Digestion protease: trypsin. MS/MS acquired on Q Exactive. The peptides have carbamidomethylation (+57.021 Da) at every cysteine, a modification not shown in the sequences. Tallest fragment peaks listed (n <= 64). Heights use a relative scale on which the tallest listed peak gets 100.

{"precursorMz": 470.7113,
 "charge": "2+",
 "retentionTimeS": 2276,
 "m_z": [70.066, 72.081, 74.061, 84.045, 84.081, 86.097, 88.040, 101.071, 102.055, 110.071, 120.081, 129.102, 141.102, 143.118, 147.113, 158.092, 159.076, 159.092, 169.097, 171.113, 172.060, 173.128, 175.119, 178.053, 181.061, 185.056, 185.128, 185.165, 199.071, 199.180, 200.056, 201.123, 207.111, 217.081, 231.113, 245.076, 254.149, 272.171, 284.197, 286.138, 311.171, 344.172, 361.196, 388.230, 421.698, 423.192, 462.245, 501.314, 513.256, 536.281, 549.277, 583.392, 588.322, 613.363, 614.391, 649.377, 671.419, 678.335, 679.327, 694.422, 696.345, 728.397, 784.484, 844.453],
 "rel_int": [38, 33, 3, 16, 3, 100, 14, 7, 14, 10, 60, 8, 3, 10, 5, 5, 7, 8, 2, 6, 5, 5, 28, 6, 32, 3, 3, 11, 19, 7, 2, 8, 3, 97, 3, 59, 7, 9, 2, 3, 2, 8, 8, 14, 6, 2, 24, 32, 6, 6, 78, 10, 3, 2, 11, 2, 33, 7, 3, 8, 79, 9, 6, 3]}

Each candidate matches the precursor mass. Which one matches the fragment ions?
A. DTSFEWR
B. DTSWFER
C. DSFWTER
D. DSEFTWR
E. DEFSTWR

Final answer: E, DEFSTWR. Matched b and y fragment ions: 3 for A, 2 for B, 1 for C, 3 for D and 6 for E.

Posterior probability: 99%
Labelled peaks:
- 74.061: imm. T
- 84.045: imm. E-H2O
- 88.040: a1
- 102.055: imm. E
- 120.081: imm. F
- 158.092: y1-NH3
- 159.092: imm. W
- 175.119: y1
- 217.081: a2
- 245.076: b2
- 344.172: y2-NH3
- 361.196: y2
- 462.245: y3
- 549.277: y4
- 678.335: y5-H2O
- 696.345: y5